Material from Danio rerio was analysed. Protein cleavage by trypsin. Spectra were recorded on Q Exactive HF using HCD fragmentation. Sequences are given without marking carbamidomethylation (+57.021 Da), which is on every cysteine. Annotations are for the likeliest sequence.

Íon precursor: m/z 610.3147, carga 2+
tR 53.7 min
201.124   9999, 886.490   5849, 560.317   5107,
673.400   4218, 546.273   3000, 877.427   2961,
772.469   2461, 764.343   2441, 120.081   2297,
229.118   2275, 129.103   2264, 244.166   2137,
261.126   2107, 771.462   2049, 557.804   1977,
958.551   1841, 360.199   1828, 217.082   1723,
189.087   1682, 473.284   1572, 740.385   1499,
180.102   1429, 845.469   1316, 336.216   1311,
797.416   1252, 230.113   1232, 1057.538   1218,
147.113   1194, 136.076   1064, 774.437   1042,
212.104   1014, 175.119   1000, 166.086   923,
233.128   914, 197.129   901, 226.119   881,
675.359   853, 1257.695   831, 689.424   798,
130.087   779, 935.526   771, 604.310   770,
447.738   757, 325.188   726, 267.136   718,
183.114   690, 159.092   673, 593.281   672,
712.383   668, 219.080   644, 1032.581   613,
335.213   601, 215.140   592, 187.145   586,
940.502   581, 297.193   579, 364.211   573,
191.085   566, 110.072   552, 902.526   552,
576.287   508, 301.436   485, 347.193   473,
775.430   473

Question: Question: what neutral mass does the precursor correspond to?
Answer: Take the m/z, subtract 1.00728, multiply what remains by 2, and you get 1218.615 Da.

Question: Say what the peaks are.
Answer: 147.11 y1, 347.19 y3, 604.31 y5, 764.34 y6, 877.43 y7, 230.11 b3, 129.10 y1-H2O, 130.09 y1-NH3, 212.10 b3-H2O, 325.19 b4-H2O, 159.09 Imm-W

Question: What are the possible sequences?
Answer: GATLICAWAEK (90%)

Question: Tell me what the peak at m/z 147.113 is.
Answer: m/z 147.113 is identified as y1, representing the last residue (K), charge 1+.

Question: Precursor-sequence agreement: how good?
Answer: The m/z should be 610.3106 in theory, so the error is +6.7 ppm.

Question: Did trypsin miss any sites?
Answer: No site was missed.